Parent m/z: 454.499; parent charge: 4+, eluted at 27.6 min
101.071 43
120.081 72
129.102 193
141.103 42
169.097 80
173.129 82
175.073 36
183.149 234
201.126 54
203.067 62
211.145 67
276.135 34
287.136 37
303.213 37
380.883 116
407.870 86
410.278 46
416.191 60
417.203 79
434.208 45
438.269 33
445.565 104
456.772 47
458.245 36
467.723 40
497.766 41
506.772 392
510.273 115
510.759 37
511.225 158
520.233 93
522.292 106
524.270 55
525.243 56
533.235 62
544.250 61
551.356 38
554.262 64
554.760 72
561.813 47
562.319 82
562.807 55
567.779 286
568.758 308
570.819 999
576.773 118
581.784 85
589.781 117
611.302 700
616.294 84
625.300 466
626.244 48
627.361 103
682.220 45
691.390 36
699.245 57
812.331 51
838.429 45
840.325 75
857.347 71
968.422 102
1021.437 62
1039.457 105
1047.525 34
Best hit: GGATFQIPMQIRPDRK (confidence 90%)
Modifications: none | Calculated mass: 1813.9621 Da | Share of listed intensity explained: 27% | Cleavages seen: 7 of 15 | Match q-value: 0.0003 | Neutral mass: 1813.967 Da | Specificity: one end was not made by the enzyme
Assignments:
mz,ion
303.213,y2
456.772,y7^2+
522.292,y8^2+
570.819,y9^2+
380.883,y9^3+
627.361,y10^2+
691.390,y11^2+
287.136,b4
434.208,b5
129.102,y1-18
561.813,y9-18^2+
416.191,b5-18
544.250,b6-18
101.071,imm Q
120.081,imm F

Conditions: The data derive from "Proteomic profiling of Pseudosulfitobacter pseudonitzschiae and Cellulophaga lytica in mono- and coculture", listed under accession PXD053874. Species listed for the study: Cellulophaga lytica and Pseudosulfitobacter pseudonitzschiae. Cells harvested from RMAR agar plates, lysed in SDS/DTT buffer by sonication, digested using protein aggregation capture on microparticles; nano-LC (nLC1000) Orbitrap Exploris 480 data-dependent MS/MS, label-free quantification with MaxQuant. Experimental condition: material: cells from agar colonies; medium: RMAR agar (1.2% agar). Enzymatic digestion was performed using trypsin. Measured on Orbitrap Exploris 480 (HCD).